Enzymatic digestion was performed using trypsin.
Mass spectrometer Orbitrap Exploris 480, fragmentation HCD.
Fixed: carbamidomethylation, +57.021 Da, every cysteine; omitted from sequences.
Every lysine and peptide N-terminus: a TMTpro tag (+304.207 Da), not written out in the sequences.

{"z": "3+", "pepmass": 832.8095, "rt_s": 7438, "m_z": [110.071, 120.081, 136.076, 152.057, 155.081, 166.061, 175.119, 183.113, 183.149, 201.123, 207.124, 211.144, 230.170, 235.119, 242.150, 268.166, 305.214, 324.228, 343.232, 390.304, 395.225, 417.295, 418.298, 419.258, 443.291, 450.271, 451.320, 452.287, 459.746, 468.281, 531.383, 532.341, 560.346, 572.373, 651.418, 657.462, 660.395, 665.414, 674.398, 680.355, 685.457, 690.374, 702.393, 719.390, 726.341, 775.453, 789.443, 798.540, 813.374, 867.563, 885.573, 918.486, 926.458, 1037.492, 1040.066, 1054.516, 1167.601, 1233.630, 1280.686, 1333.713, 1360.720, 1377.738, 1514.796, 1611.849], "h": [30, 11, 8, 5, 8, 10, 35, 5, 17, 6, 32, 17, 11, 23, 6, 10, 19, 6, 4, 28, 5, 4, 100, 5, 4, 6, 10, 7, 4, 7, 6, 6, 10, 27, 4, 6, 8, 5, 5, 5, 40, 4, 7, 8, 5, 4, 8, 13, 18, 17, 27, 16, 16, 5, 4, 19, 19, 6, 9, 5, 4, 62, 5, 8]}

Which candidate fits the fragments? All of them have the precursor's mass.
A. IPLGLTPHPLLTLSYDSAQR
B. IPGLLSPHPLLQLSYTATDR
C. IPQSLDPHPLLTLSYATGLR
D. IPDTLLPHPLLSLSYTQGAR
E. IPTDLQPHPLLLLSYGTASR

Which one? B, IPGLLSPHPLLQLSYTATDR. Matching b and y ions: 5 for A, 18 for B, 3 for C, 3 for D and 3 for E.

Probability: 99%
Fragment assignments: 175.12 [y1], 726.34 [y6], 813.37 [y7], 926.46 [y8], 1054.52 [y9], 1167.60 [y10], 1280.69 [y11], 1377.74 [y12], 1514.80 [y13], 1611.85 [y14], 1040.07 [y19 2+], 418.30 [b1], 572.37 [b3], 685.46 [b4], 798.54 [b5], 885.57 [b6], 560.35 [b8 2+], 665.41 [b10 2+], 1037.49 [y9-NH3], 1360.72 [y12-NH3], 867.56 [b6-H2O], 390.30 [a1], 657.46 [a4], 155.08 [internal PG], 183.11 [internal LS-H2O], 183.15 [internal PL-CO], 201.12 [internal LS], 207.12 [internal PH-CO], 211.14 [internal PL], 235.12 [internal PH], 242.15 [internal LQ], 268.17 [internal PGL], 324.23 [internal PLL], 452.29 [internal PLLQ], 468.28 [internal PGLLS], 110.07 [imm(H)], 136.08 [imm(Y)], 305.21 [tag ion]